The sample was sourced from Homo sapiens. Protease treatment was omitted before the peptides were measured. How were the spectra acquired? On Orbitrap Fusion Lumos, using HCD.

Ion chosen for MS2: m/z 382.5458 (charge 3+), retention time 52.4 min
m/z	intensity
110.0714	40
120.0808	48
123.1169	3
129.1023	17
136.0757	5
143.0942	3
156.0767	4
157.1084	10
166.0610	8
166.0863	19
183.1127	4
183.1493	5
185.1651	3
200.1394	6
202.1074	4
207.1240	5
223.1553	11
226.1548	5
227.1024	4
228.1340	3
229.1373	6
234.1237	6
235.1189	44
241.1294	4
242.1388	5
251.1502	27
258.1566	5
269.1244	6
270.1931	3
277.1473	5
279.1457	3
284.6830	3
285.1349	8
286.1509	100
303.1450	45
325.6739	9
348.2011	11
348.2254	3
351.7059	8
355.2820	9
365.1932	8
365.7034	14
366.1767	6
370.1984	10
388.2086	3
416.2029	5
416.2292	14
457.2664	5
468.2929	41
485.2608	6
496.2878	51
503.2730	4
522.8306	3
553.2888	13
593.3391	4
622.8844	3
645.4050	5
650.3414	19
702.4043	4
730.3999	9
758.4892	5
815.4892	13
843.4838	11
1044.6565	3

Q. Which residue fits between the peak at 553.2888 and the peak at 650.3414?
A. Observed difference: 97.0526. Matching residue: proline (P). Residue mass: 97.0528.

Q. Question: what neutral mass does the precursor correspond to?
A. 1144.616 Da, the result of (m/z minus 1.00728) times 3.

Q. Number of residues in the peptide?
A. 9 residues in total.

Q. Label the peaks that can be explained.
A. 166.0863: y1, 303.1450: y2, 416.2292: y3, 553.2888: y4, 277.1473: y4++, 650.3414: y5, 325.6739: y5++, 286.1509: b2, 496.2878: b4, 593.3391: b5, 730.3999: b6, 365.7034: b6++, 843.4838: b7, 285.1349: y2-H2O, 269.1244: b2-NH3, 365.1932: b3-H2O, 366.1767: b3-NH3, 258.1566: a2, 468.2929: a4, 702.4043: a6, 815.4892: a7, 207.1240: int(PH-CO), 223.1553: int(HL-CO), 227.1024: int(EP), 235.1189: int(PH), 251.1502: int(HL), 348.2011: int(LPH), 388.2086: int(HLH), 485.2608: int(PHLH), 110.0714: imm H, 120.0808: imm F

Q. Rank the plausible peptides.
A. REPLPHLHF (confidence 0.99)